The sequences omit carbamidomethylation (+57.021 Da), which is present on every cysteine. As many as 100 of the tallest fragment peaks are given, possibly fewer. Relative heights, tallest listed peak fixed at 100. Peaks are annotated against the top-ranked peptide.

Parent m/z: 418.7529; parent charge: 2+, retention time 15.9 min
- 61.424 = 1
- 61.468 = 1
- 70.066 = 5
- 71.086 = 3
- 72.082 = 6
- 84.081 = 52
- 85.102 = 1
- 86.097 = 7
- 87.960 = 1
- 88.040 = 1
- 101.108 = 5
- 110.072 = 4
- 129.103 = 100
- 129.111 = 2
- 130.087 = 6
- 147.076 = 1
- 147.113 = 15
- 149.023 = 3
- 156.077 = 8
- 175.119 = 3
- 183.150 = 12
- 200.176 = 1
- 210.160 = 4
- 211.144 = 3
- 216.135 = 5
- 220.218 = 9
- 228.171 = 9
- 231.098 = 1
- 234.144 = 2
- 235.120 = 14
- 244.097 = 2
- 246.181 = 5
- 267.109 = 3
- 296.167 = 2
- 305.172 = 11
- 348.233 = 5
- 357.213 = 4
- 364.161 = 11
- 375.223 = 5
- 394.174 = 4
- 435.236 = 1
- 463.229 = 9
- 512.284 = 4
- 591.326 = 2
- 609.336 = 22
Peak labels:
y1 147.113
y2 246.181
y3 375.223
y4 512.284
y5 609.336
y5^2+ 305.172
b2 228.171
b5 591.326
b5^2+ 296.167
y1-H2O 129.103
y1-NH3 130.087
y3-H2O 357.213
b2-H2O 210.160
b2-NH3 211.144
a1 101.108
a2 200.176
PHE internal 364.161
VPHE internal 463.229
imm P 70.066
imm V 72.082
imm K-NH3 84.081
imm H 110.072
Sequence: KVPHEVK (confidence 99%)
Mods: none
Elemental formula: C38H65N11O10
Mass error: -0.4 ppm
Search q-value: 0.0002
Source protein: LD27203p (Vajk4, Q7K0W4)
Protein positions: 168-174
Species: Drosophila melanogaster
Observed mass: 835.491 Da
Order taken from the database: K1-V2

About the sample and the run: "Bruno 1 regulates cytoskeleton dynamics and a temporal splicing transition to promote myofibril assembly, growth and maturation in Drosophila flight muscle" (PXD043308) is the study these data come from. Organism: Drosophila melanogaster. Dissected flight muscle (30 flies per sample) processed with iST kit (trypsin); peptides separated on 25 cm C18 nanoLC column, 100 min gradient; Q Exactive HF, data-dependent top-10 acquisition, label-free. Recorded for this sample: material: flight muscle. enzyme=trypsin. The fragmentation method was HCD, and the measurements were made on Q Exactive HF.